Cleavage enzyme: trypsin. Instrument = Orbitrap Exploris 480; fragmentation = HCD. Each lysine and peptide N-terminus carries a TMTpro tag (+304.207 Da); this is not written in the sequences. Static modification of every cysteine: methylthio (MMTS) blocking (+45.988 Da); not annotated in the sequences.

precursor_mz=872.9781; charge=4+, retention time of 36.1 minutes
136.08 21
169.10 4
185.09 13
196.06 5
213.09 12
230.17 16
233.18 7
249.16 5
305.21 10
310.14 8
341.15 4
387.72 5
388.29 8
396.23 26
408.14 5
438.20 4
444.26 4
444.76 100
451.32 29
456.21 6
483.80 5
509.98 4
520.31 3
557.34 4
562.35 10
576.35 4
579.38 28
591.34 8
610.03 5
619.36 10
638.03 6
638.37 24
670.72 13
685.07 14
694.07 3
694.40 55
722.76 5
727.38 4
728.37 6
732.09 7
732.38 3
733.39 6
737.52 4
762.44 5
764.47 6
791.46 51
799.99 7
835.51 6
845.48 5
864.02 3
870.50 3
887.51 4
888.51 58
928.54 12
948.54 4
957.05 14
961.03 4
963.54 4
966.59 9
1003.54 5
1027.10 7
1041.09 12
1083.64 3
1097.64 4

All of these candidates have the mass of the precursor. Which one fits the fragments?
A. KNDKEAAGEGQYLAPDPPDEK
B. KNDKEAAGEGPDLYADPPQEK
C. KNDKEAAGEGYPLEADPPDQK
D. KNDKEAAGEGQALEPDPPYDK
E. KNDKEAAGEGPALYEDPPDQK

E
Matched ions (b and y): 15 for A, 16 for B, 22 for C, 15 for D and 26 for E.

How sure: 0.99
Matched peaks: 451.32 y1, 579.38 y2, 694.40 y3, 791.46 y4, 396.23 y4²⁺, 888.51 y5, 444.76 y5²⁺, 1003.54 y6, 737.52 b1, 966.59 b3, 483.80 b3²⁺, 764.47 b5²⁺, 509.98 b5³⁺, 799.99 b6²⁺, 835.51 b7²⁺, 557.34 b7³⁺, 864.02 b8²⁺, 576.35 b8³⁺, 928.54 b9²⁺, 619.36 b9³⁺, 957.05 b10²⁺, 638.37 b10³⁺, 670.72 b11³⁺, 1041.09 b12²⁺, 1097.64 b13²⁺, 732.09 b13³⁺, 562.35 y2-NH3, 387.72 y4-NH3²⁺, 870.50 y5-H2O, 948.54 b10-NH3²⁺, 169.10 int PA, 185.09 int DP-CO, 213.09 int DP, 310.14 int DPP, 341.15 int PDQ, 408.14 int YED, 438.20 int PPDQ, 136.08 imm Y, 305.21 whole tag